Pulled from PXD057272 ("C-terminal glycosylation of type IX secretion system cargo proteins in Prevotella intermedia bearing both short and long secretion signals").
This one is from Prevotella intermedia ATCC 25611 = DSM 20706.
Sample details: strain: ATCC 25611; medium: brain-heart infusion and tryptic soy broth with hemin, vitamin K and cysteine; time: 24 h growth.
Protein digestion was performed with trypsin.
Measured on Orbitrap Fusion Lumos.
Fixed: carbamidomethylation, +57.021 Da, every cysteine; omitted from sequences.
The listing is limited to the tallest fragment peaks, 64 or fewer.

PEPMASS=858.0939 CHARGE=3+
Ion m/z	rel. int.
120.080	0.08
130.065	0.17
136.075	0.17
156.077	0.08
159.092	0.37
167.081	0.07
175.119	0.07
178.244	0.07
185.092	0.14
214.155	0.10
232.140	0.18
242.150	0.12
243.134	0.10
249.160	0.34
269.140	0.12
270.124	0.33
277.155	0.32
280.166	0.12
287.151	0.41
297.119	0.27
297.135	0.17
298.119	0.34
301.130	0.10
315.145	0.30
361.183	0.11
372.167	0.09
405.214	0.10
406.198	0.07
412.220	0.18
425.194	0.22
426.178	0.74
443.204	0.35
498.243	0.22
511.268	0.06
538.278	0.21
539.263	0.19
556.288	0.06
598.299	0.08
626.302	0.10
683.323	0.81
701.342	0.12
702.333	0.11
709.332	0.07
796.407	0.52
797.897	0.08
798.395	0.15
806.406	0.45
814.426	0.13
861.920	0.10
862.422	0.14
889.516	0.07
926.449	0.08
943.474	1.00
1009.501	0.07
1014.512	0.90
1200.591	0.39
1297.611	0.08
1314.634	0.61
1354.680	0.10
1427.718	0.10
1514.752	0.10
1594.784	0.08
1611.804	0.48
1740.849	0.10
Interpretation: QWQIYIEPSINWAFLGQHEGR
Posterior probability: 99%
Mods: none
Calculated mass: 2571.2659 Da
Precursor error: -2.3 ppm
Intensity explained: 89%
Bond coverage: 18 of 20
Observed mass: 2571.260 Da
Order not fixed by the main ion series: Q1-W2, Y5-I6
Identified fragments: imm. F 120.080; imm. Y 136.075; imm. W 159.092; int. PS-18 167.081; y1 175.119; int. PS 185.092; int. QI-28 214.155; y2 232.140; int. QI 242.150; int. IE 243.134; int. IY-28 249.160; int. IY 277.155; a2 287.151; b2-18 297.135; b2-17 298.119; int. NW 301.130; b2 315.145; y3 361.183; int. NWA 372.167; int. QIY 405.214; int. YIE 406.198; int. PSIN 412.220; b3-18 425.194; b3-17 426.178; b3 443.204; y4 498.243; b4-18 538.278; b4-17 539.263; b4 556.288; int. PSINW 598.299; y5 626.302; y6 683.323; b5-18 701.342; y7 796.407; y14-17^2 797.897; y14-17^2 13C 798.395; y14^2 806.406; b6-18 814.426; y15-18^2 861.920; y15-18^2 13C 862.422; y8-17 926.449; y8 943.474; y9 1014.512; y10 1200.591; y11-17 1297.611; y11 1314.634; b11-18 1354.680; y12 1427.718; y13 1514.752; y14-17 1594.784; y14 1611.804; y15 1740.849